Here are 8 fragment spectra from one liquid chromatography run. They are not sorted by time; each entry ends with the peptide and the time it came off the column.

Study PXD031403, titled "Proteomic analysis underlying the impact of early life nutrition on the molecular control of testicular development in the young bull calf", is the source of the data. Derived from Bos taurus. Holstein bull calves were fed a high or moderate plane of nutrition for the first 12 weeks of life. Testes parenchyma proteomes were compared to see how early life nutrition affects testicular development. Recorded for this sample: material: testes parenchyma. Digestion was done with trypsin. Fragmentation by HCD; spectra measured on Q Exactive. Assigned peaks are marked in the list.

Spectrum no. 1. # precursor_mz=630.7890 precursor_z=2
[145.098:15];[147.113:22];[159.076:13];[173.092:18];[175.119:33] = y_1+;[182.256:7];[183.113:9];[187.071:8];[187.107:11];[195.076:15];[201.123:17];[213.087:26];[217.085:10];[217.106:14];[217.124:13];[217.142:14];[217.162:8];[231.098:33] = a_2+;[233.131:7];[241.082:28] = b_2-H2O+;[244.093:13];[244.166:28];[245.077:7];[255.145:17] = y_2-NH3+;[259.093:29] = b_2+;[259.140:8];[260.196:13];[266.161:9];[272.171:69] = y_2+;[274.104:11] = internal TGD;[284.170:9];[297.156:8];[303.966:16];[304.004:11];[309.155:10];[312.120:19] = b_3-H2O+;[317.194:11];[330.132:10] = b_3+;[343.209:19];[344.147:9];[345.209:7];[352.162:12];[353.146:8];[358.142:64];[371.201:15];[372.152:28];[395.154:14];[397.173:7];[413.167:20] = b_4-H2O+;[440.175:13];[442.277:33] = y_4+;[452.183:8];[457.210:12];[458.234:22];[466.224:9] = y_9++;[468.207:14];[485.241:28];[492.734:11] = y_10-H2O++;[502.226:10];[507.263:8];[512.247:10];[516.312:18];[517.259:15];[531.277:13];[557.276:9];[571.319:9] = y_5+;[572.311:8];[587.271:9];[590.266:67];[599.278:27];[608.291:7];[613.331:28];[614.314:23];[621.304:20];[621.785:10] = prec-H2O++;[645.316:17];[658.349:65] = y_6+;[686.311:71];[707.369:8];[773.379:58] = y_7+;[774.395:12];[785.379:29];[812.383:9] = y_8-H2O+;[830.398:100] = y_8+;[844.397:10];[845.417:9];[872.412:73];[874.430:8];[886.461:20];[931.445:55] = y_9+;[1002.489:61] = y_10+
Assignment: EEATGDSEGLPR (very strong)
Elution time: 27.3 minutes

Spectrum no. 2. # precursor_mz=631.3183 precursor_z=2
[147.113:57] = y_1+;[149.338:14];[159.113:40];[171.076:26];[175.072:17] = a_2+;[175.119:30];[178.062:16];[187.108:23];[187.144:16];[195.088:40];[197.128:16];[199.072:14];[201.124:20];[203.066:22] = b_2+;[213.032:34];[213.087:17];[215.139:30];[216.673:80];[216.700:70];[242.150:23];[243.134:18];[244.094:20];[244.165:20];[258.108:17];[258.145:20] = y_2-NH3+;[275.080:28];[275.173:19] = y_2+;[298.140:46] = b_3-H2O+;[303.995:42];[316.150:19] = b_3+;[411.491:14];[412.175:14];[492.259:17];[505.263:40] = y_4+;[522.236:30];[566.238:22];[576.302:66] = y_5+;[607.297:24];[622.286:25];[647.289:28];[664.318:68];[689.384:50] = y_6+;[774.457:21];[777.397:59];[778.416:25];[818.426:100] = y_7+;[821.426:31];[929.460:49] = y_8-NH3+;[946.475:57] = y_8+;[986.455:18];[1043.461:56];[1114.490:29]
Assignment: DSLQELATEQK (very strong)
Elution time: 45.1 minutes

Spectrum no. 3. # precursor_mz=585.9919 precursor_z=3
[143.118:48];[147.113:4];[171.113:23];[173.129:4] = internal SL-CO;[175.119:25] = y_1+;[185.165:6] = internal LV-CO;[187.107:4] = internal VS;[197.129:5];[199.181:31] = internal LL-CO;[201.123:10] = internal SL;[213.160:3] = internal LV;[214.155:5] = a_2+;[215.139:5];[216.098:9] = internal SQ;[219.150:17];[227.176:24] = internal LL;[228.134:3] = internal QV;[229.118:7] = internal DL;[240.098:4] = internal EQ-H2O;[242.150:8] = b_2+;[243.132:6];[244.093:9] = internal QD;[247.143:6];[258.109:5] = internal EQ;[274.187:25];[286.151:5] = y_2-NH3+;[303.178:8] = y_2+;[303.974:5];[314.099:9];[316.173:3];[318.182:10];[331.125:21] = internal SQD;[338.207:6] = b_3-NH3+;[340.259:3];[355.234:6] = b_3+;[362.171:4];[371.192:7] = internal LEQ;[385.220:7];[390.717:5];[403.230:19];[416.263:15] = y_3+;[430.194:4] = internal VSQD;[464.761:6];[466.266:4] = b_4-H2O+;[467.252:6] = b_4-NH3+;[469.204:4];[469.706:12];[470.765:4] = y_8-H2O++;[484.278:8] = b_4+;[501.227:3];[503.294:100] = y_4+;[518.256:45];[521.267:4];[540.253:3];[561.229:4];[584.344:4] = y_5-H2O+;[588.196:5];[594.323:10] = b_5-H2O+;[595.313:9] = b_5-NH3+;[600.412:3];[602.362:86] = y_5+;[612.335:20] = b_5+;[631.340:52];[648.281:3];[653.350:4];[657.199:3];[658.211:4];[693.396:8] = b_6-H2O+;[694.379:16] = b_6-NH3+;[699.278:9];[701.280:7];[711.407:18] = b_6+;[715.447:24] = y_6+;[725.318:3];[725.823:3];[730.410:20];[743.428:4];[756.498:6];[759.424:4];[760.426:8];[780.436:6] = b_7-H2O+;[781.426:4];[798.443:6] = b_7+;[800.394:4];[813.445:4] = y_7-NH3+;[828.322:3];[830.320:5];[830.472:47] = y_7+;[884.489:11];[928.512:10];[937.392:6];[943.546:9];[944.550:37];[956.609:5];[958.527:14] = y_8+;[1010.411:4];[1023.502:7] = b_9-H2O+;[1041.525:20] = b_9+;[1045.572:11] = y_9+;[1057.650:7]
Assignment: QLLEQVSQDLVSLQR (very strong)
Elution time: 96.7 minutes

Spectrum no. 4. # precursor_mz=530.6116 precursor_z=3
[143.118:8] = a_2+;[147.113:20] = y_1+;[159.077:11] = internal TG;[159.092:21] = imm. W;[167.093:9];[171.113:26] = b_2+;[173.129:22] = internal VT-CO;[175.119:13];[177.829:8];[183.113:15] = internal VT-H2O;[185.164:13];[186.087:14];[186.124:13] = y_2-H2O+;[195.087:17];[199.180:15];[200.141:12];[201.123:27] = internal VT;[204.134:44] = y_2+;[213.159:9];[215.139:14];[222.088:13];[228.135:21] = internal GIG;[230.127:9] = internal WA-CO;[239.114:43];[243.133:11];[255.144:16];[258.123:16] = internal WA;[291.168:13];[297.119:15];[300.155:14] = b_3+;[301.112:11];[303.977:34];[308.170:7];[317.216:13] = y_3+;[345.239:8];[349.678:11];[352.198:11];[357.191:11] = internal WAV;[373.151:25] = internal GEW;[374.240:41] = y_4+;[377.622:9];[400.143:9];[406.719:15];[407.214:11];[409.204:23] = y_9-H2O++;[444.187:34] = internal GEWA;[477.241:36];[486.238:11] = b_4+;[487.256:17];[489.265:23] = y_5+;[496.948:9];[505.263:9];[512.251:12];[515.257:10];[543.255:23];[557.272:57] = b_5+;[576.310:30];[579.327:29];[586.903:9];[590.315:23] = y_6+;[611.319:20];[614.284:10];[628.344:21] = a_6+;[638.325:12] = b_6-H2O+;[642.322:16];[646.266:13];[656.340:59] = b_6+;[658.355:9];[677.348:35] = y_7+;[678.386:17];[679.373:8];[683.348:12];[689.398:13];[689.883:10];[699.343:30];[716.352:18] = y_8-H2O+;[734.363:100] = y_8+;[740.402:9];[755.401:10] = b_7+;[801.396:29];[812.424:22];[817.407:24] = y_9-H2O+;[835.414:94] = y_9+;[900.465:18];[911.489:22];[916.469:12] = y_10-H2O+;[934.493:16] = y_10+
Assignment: LGEWAVVTGSTDGIGK (very strong)
Elution time: 75.0 minutes

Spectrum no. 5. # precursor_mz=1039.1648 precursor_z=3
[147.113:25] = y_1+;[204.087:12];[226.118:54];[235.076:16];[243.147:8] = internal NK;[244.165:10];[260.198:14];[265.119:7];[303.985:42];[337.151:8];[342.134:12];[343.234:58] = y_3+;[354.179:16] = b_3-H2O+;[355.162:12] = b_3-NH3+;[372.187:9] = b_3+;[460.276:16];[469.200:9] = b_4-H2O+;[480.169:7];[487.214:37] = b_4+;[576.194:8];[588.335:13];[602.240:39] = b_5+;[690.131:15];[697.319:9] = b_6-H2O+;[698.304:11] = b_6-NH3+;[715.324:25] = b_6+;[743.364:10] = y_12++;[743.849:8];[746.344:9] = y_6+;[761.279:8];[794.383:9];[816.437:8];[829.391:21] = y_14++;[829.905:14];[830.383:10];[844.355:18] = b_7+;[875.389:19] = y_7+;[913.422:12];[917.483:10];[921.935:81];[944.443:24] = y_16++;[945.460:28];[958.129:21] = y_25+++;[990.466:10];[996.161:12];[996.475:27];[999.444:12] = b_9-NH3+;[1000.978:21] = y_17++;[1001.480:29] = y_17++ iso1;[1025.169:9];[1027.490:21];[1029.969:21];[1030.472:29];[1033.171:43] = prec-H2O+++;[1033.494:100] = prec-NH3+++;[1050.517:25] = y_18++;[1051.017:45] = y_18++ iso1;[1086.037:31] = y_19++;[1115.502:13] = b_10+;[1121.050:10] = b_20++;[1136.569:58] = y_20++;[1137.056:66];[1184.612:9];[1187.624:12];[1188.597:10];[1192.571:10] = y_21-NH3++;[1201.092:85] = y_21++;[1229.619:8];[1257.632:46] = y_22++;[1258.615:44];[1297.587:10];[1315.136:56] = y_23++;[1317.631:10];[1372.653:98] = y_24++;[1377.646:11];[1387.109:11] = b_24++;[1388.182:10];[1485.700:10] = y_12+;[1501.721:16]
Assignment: (+42.01)-SNKDDLETAVITEATPIREDENC(+57.02)EPVK (very strong)
Elution time: 76.0 minutes

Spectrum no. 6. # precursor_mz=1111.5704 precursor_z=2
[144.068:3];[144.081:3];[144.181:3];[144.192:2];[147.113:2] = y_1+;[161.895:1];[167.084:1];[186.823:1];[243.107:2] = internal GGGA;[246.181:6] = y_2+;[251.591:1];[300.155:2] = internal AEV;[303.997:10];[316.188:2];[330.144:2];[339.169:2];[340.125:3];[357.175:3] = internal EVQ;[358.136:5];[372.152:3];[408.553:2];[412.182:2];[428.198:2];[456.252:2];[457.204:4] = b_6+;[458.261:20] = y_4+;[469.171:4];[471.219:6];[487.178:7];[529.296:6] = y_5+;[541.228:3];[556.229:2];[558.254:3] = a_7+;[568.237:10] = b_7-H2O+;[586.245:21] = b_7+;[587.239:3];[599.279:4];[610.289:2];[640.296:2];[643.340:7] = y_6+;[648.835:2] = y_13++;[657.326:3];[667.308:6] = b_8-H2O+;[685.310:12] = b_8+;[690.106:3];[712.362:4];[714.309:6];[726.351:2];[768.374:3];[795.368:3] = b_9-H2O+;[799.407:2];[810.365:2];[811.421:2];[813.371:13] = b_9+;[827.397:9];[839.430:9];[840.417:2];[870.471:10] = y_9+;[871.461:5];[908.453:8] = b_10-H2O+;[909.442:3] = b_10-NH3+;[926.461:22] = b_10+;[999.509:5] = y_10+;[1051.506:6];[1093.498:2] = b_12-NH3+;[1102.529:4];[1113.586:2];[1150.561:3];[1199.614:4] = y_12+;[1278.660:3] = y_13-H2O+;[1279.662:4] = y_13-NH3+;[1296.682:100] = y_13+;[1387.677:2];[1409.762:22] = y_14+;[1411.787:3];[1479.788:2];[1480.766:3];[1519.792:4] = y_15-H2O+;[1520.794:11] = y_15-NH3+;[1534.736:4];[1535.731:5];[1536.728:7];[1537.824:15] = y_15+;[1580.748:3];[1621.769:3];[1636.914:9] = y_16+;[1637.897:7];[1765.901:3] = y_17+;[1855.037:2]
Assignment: VDGGGAEVQLPSLEGGLNAPDVK (very strong)
Elution time: 82.9 minutes

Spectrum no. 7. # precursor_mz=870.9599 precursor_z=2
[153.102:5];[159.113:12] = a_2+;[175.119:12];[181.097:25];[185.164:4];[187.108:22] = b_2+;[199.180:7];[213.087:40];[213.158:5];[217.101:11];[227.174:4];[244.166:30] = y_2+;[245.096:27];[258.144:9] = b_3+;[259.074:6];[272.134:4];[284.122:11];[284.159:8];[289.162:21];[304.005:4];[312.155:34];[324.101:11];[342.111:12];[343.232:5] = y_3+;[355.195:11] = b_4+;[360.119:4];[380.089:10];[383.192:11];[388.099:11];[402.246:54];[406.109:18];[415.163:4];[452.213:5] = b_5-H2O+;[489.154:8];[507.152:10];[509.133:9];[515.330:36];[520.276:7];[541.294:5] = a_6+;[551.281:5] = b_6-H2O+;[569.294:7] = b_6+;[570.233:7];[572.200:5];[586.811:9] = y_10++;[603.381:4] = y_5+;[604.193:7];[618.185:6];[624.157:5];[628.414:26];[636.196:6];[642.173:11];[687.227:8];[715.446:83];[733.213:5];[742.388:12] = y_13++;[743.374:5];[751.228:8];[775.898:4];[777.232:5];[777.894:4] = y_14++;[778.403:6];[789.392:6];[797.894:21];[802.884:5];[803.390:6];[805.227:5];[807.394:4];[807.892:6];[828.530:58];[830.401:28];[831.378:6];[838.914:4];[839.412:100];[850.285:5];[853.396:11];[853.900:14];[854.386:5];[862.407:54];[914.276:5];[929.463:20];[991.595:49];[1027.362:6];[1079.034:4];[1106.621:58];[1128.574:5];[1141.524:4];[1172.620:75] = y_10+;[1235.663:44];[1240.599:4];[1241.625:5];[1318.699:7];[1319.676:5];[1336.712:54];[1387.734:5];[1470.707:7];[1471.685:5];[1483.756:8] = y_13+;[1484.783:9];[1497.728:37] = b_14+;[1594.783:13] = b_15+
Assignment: SVAPDVPEDLDFLVPK (very strong)
Another precursor seems to contribute: M(+15.99)PC(+57.02)TEDYLSLILNR/2 at m/z 870.92, with y_1+ (175.119); b_2+ (245.096); y_2+ (289.162); y_3+ (402.246); y_4+ (515.330); y_5+ (628.414); y_6+ (715.446); y_7+ (828.530); y_9+ (1106.621); y_10+ (1235.663); y_11+ (1336.712)
Elution time: 98.6 minutes

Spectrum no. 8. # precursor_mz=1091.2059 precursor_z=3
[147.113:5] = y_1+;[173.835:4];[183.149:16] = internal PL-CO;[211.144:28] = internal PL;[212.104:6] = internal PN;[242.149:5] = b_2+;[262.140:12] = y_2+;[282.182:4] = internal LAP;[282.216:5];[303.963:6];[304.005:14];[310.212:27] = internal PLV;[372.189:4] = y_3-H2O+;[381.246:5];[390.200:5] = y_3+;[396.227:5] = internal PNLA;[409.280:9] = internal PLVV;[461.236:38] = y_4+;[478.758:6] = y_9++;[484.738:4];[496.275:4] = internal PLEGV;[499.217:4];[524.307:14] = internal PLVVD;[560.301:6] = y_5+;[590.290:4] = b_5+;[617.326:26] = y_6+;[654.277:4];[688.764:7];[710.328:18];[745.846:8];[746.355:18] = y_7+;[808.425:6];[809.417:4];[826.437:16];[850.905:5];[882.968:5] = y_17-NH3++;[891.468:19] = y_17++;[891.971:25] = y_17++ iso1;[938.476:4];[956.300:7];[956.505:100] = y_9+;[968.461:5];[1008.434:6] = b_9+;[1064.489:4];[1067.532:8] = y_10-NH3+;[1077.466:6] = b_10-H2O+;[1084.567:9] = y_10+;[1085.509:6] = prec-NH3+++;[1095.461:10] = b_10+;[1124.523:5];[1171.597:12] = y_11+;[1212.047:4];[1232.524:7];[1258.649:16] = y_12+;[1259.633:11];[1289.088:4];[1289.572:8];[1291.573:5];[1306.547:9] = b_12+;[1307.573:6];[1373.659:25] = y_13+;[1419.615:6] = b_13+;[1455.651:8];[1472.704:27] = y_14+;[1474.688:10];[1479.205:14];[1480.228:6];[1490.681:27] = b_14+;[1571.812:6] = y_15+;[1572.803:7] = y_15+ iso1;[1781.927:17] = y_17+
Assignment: LQSFNSSEDSPNLAPLVVDSSQPLEGVAQDK (very strong)
Elution time: 93.3 minutes